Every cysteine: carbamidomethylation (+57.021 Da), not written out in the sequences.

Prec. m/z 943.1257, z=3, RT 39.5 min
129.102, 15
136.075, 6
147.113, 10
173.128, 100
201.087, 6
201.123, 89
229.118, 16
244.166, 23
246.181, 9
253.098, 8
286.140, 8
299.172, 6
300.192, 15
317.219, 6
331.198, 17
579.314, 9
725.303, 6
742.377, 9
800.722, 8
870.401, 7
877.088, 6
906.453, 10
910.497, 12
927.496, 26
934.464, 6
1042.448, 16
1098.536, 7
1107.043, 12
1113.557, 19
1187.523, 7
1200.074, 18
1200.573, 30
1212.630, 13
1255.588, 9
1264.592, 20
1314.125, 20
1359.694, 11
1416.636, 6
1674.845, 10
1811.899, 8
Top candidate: unassigned
Observed mass: 2826.355 Da

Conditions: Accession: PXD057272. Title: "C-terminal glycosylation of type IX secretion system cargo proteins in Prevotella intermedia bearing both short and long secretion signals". Material from Prevotella intermedia ATCC 25611 = DSM 20706 was analysed. Conditions of this sample: strain: ATCC 25611; medium: brain-heart infusion and tryptic soy broth with hemin, vitamin K and cysteine; time: 24 h growth. Digest: trypsin. What were the spectra measured on? Orbitrap Fusion Lumos.